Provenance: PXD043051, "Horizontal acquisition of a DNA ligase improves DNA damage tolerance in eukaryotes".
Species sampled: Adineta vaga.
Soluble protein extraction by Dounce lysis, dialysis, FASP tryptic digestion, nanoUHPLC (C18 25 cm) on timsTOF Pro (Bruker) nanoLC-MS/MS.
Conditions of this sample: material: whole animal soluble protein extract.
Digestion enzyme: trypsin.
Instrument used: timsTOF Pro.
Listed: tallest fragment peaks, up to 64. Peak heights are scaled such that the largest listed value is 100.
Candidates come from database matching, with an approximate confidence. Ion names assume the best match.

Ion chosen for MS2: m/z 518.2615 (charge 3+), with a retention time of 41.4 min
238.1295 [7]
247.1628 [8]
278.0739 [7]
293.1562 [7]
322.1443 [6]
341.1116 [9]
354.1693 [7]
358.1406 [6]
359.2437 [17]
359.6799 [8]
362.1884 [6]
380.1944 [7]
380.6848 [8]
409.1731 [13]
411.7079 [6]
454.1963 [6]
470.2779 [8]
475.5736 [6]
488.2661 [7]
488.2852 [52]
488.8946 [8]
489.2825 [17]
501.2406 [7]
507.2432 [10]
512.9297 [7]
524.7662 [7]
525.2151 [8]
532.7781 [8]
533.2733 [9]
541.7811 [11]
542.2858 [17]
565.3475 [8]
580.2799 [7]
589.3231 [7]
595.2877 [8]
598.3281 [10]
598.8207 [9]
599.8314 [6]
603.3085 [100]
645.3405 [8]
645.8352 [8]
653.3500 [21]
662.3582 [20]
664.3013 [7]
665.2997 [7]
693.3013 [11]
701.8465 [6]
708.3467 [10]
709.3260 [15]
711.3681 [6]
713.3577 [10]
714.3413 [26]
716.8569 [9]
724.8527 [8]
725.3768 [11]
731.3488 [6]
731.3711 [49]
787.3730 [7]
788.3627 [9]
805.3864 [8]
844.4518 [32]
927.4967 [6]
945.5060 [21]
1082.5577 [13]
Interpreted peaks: y5-H2O++ (293.1562), b3-NH3 (341.1116), b3 (358.1406), y3 (359.2437), b7++ (411.7079), b4-NH3 (454.1963), y4-H2O (470.2779), y4 (488.2852), y9-H2O++ (532.7781), y9-NH3++ (533.2733), y9++ (541.7811), y10-H2O++ (589.3231), y10++ (598.3281), y5 (603.3085), y11-H2O++ (653.3500), y11++ (662.3582), b6 (709.3260), y6-H2O (713.3577), y6-NH3 (714.3413), y6 (731.3711), b7-NH3 (805.3864), y7 (844.4518), y8-H2O (927.4967), y8 (945.5060), y9 (1082.5577)
Call: DNQIHTLQDEIAR (prob. 99%)
Chemical formula: C64H105N21O24 | Theoretical neutral mass: 1551.7641 Da | Bonds covered: 9 of 12 | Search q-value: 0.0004 | Residues the ladder does not order: D1-N2, I11-R13